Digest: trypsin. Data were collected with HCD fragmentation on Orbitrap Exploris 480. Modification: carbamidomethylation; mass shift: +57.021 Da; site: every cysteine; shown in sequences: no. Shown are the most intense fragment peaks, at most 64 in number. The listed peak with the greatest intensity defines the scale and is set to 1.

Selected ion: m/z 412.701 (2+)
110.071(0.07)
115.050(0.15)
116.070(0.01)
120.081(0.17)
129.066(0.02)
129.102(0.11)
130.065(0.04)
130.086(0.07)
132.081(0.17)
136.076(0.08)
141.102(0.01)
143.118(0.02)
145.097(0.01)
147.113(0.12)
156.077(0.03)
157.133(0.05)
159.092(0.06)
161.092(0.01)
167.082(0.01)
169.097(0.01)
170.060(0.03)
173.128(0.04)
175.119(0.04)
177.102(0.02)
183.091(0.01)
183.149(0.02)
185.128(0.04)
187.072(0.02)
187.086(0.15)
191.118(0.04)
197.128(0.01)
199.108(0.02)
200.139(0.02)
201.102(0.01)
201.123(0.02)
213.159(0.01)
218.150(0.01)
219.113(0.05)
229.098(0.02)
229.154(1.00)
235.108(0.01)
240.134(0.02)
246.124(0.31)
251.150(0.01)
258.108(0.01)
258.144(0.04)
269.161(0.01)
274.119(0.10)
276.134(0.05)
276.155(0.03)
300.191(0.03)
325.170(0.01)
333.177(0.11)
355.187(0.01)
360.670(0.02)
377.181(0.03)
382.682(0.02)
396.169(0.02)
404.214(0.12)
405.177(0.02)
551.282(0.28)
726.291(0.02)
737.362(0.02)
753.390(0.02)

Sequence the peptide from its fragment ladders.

In neutral form, the 2+ precursor at m/z 412.701 has a mass of 823.387 Da.

y ions in order from the C-terminus, measured from water plus a proton (19.018):
y1 147.113: +128.095 = K
y2 276.155: +129.042 = E
y3 333.177: +57.022 = G
y4 404.214: +71.037 = A
y5 551.282: +147.068 = F
y6 737.362: +186.080 = W
MH+ exceeds the last y ion by 87.03, corresponding to S

Record: peptide SWFAGEK, matched; mass 823.386 Da, calculated.

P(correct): 99%
Annotation: 120.08 immonium F | 129.10 y1-H2O | 130.09 y1-NH3 | 147.11 y1 | 159.09 immonium W | 246.12 a2 | 258.11 internal-AGE | 258.14 y2-H2O | 274.12 b2 | 276.13 internal-FAG | 276.16 y2 | 333.18 y3 | 360.67 y6-NH3++ | 404.21 y4 | 405.18 internal-FAGE | 551.28 y5 | 737.36 y6